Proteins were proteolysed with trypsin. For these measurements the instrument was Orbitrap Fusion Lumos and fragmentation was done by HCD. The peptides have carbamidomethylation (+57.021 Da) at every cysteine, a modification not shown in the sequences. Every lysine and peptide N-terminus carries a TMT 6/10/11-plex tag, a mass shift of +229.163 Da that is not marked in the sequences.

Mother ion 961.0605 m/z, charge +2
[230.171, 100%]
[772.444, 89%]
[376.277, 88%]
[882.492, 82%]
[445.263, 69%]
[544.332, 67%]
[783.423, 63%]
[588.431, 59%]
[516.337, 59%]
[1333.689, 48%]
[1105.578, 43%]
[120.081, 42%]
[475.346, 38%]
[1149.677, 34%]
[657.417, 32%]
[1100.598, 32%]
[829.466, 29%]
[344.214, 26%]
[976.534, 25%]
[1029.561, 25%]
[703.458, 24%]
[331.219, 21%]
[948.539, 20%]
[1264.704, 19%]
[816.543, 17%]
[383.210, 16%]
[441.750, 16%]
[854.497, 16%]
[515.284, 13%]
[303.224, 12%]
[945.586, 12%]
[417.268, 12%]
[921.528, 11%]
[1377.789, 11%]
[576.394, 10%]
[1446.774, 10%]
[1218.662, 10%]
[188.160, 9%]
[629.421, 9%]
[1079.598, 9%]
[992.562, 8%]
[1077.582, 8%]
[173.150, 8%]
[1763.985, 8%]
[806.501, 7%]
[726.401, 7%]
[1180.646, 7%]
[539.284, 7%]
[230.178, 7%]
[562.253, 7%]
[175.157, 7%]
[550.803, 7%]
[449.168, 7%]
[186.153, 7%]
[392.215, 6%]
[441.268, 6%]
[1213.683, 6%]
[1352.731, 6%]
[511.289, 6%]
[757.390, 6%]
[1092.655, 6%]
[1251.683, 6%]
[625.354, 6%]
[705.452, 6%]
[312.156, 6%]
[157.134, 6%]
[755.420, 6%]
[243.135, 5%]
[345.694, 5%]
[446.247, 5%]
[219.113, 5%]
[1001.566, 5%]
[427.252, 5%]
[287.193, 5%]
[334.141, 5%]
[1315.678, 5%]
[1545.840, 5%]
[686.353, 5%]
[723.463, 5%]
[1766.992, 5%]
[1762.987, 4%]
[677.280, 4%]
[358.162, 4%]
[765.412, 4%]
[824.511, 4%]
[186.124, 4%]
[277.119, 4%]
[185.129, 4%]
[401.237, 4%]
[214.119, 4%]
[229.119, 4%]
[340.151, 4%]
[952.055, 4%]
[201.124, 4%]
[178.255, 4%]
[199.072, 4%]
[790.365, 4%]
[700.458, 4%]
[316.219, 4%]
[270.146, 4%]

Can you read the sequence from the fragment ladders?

The precursor, m/z 961.0605 with charge state 2+, has neutral mass 1920.106 Da.

y series, C-terminal residue first, counted from water plus a proton (19.018):
y1 376.277: +357.259 = K(+229.16)
y2 475.346: +99.069 = V
y3 588.431: +113.085 = L/I
y4 703.458: +115.027 = D
y5 816.543: +113.085 = L/I
y6 945.586: +129.043 = E
y7 1092.655: +147.069 = F
y8 1149.677: +57.022 = G
y9 1264.704: +115.027 = D
y10 1377.789: +113.085 = L/I
From: last y ion; to: whole peptide (MH+); difference: 543.32 = a gap, left open

b-ion series, N-terminus onward, starting at 1.007 (a proton):
b1 331.219: +330.212 = T with the terminal +229.16
b2 445.263: +114.044 = N
b3 544.332: +99.069 = V
b4 657.417: +113.085 = L/I
b5 772.444: +115.027 = D
b6 829.466: +57.022 = G
b7 976.534: +147.068 = F
b8 1105.578: +129.044 = E
b9 1218.662: +113.084 = L/I
b10 1333.689: +115.027 = D
b11 1446.774: +113.085 = L/I
b12 1545.840: +99.066 = V
Delta mass, final b ion to full peptide (MH+ minus water): 357.26 = K(+229.16)

It matches TNVIDGFEIDLVK, which is 1920.097 Da by calculation. Telling L from I takes more than these masses.

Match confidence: very strong, 99%
What each peak is: 120.081 [Imm-F], 186.124 [int. NV-CO], 201.124 [int. ID-CO], 214.119 [int. NV], 229.119 [int. ID], 230.171 [cleaved tag], 243.135 [int. EI], 277.119 [int. FE], 303.224 [a1+], 331.219 [b1+], 334.141 [int. GFE], 340.151 [int. EID-H2O], 358.162 [int. EID], 376.277 [y1+], 417.268 [a2+], 427.252 [b2-H2O+], 445.263 [b2+], 449.168 [int. DGFE], 475.346 [y2+], 516.337 [a3+], 544.332 [b3+], 588.431 [y3+], 629.421 [a4+], 657.417 [b4+], 703.458 [y4+], 755.420 [b5-NH3+], 772.444 [b5+], 816.543 [y5+], 829.466 [b6+], 945.586 [y6+], 948.539 [a7+], 952.055 [parent-H2O++], 976.534 [b7+], 1077.582 [a8+], 1092.655 [y7+], 1105.578 [b8+], 1149.677 [y8+], 1218.662 [b9+], 1264.704 [y9+], 1315.678 [b10-H2O+], 1333.689 [b10+], 1377.789 [y10+], 1446.774 [b11+], 1545.840 [b12+]